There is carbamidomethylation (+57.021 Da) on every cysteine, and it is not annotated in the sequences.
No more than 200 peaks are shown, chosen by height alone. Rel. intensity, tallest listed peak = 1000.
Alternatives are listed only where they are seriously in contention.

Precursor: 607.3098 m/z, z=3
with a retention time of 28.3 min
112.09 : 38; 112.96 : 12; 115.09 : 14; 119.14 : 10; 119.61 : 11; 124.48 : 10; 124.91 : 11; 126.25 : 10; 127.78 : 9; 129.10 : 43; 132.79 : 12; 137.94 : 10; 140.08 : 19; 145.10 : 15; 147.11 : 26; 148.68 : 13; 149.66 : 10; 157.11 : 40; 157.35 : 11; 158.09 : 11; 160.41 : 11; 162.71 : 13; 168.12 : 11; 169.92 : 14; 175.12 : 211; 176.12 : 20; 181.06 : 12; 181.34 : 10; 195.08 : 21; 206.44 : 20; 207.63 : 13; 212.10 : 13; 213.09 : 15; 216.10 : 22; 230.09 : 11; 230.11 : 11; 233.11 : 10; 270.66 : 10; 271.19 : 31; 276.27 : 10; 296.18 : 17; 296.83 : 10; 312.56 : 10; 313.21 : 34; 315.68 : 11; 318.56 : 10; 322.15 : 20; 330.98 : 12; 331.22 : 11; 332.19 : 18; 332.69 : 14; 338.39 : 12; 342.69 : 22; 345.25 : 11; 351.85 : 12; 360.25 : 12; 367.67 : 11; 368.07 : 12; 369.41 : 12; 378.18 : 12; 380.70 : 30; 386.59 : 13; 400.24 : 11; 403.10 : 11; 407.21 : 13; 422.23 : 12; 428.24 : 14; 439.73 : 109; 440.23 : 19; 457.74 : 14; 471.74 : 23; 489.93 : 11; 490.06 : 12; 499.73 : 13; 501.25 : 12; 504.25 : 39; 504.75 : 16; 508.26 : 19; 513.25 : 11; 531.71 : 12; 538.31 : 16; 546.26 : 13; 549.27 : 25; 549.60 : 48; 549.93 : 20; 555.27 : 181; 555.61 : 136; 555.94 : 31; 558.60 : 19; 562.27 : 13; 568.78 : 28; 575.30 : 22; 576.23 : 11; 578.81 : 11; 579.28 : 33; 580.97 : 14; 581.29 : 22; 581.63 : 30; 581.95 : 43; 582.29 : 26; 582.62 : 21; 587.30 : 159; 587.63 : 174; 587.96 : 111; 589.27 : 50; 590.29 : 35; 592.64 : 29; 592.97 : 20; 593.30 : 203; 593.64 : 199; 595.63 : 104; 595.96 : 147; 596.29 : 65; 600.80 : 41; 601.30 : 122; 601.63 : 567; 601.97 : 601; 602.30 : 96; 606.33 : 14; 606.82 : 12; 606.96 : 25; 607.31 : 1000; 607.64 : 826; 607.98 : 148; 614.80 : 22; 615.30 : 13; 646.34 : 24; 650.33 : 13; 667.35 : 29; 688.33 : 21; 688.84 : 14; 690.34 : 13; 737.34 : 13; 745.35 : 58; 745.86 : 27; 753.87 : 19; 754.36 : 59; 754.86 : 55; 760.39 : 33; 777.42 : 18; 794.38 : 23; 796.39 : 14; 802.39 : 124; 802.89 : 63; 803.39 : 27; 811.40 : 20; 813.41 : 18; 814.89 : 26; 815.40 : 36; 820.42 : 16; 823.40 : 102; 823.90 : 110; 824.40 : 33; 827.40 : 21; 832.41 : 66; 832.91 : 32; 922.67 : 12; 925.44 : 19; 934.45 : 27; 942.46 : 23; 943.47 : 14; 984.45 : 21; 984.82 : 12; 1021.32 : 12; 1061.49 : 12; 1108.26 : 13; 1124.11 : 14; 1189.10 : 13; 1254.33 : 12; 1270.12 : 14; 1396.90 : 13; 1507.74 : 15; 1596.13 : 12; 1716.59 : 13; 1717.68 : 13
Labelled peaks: {"175.12": "y1", "331.22": "y2", "332.19": "y5(2+)", "777.42": "y6", "439.73": "y7(2+)", "504.25": "y8(2+)", "568.78": "y9(2+)", "754.36": "y12(2+)", "832.41": "y13(2+)", "555.27": "y13(3+)", "313.21": "b2", "157.11": "b2(2+)", "342.69": "b5(2+)", "407.21": "b6(2+)", "942.46": "b7", "471.74": "b7(2+)", "579.28": "b9(2+)", "614.80": "b10(2+)", "688.33": "b11(2+)", "745.35": "b12(2+)", "823.40": "b13(2+)", "158.09": "y1-NH3", "428.24": "y3-NH3", "575.30": "y4-NH3", "646.34": "y5-NH3", "760.39": "y6-NH3", "380.70": "y6-NH3(2+)", "296.18": "b2-NH3", "538.31": "b4-NH3", "667.35": "b5-NH3", "796.39": "b6-NH3", "925.44": "b7-NH3", "513.25": "b8-H2O(2+)", "814.89": "b13-NH3(2+)", "601.30": "precursor-H2O(3+)", "601.63": "precursor-NH3(3+)", "607.31": "precursor(3+)", "216.10": "internal-TN", "112.09": "R-NH3 immonium", "176.12": "y1+i", "332.69": "y5(2+)+i", "440.23": "y7(2+)+i", "504.75": "y8(2+)+i", "555.61": "y13(3+)+i", "555.94": "y13(3+)+2i", "601.97": "precursor-NH3(3+)+i", "602.30": "precursor-NH3(3+)+2i", "607.64": "precursor(3+)+i", "607.98": "precursor(3+)+2i", "615.30": "b10(2+)+i", "688.84": "b11(2+)+i", "745.86": "b12(2+)+i", "754.86": "y12(2+)+i", "815.40": "b13-NH3(2+)+i", "823.90": "b13(2+)+i", "824.40": "b13(2+)+2i", "832.91": "y13(2+)+i", "943.47": "b7+i"}
Putative peptide: RRELEEETNAFNRR, 0.99
PTMs: none | Calculated mass: 1818.9085 Da | Mass error: -0.5 ppm | Neutral mass: 1818.908 Da

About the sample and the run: Species sampled: Homo sapiens. Sample conditions: clinical group: histologically normal; time: adult; material: frontal cortex; extract: basic reversed-phase peptide fractionation; method: basic reversed-phase fractionation, LTQ Orbitrap Elite; fraction: 08. Enzyme: trypsin. Fragmentation | HCD.